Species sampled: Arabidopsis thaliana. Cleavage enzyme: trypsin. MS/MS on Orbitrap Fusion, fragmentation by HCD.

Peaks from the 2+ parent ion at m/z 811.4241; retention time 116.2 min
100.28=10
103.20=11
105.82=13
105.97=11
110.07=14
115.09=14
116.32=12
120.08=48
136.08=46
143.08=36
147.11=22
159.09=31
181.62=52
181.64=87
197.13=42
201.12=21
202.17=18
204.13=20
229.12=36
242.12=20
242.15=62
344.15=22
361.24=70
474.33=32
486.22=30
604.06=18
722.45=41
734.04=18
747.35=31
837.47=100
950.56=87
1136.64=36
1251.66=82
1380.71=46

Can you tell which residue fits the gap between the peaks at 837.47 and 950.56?
That is a gap of 113.09, so it matches leucine or isoleucine (L/I) (residue mass 113.08).

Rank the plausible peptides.
AAVEDWLDTFITLK
Confidence: 99%

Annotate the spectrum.
147.11 is y1; 361.24 is y3; 474.33 is y4; 722.45 is y6; 837.47 is y7; 950.56 is y8; 1136.64 is y9; 1251.66 is y10; 1380.71 is y11; 143.08 is b2; 242.15 is b3; 486.22 is b5; 115.09 is a2; 201.12 is internal-VE-CO; 229.12 is internal-VE; 344.15 is internal-VED; 120.08 is imm. F; 159.09 is imm. W

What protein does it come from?
Dihomomethionine N-hydroxylase (CYP79F1, Q949U1), residues 293 to 306 (not unique: other genes encoding it, 9).

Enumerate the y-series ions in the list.
y1, y3, y4, y6, y7, y8, y9, y10 and y11.